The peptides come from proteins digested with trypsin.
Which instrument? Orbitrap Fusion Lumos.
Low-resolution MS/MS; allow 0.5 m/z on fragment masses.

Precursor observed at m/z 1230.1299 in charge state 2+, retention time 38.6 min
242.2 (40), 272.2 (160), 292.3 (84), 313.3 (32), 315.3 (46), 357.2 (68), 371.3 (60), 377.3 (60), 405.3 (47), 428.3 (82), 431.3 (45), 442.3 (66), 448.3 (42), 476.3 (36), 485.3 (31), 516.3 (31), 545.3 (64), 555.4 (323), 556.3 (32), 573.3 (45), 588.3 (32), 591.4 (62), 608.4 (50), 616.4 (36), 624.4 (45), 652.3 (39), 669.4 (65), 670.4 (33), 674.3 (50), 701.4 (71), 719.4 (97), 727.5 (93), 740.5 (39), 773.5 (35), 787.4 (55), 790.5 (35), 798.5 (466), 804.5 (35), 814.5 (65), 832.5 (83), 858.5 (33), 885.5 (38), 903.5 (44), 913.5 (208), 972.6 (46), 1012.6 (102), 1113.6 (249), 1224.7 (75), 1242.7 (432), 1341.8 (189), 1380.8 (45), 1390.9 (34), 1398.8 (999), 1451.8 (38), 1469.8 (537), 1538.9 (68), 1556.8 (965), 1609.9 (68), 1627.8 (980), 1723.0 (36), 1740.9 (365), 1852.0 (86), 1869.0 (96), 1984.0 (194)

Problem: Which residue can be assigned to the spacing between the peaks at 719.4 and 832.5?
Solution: Gap of 113.1 observed, consistent with residue mass 113.1 for leucine or isoleucine (L/I).

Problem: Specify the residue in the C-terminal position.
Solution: Arginine, R.

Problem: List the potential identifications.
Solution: YAGLADQLASAGVETVDAGDLAVPR - 99%

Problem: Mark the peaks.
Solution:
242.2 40 none
272.2 160 y2+
292.3 84 b3+
313.3 32 none
315.3 46 none
357.2 68 none
371.3 60 y3+
377.3 60 a4+
405.3 47 b4+
428.3 82 none
431.3 45 none
442.3 66 y4+
448.3 42 a5+
476.3 36 b5+
485.3 31 none
516.3 31 none
545.3 64 none
555.4 323 y5+
556.3 32 y5+ M+1
573.3 45 b6-H2O+
588.3 32 none
591.4 62 b6+
608.4 50 none
616.4 36 none
624.4 45 none
652.3 39 y6-H2O+
669.4 65 none
670.4 33 y6+
674.3 50 none
701.4 71 b7-H2O+
719.4 97 b7+
727.5 93 y7+
740.5 39 none
773.5 35 none
787.4 55 none
790.5 35 none
798.5 466 y8+
804.5 35 a8+
814.5 65 none
832.5 83 b8+
858.5 33 none
885.5 38 b9-H2O+
903.5 44 b9+
913.5 208 y9+
972.6 46 b10-H2O+
1012.6 102 y10+
1113.6 249 y11+
1224.7 75 y12-H2O+
1242.7 432 y12+
1341.8 189 y13+
1380.8 45 y14-H2O+
1390.9 34 none
1398.8 999 y14+
1451.8 38 y15-H2O+
1469.8 537 y15+
1538.9 68 y16-H2O+
1556.8 965 y16+
1609.9 68 y17-H2O+
1627.8 980 y17+
1723.0 36 y18-H2O+
1740.9 365 y18+
1852.0 86 y19-NH3+
1869.0 96 y19+
1984.0 194 y20+

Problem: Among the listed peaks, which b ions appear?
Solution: b3, b4, b5, b6, b7, b8 and b9.

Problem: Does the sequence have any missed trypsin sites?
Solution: There are none.

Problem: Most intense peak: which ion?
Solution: m/z 1398.8 is assigned as y14+, that is, the last 14 residues (GVETVDAGDLAVPR), charge 1+.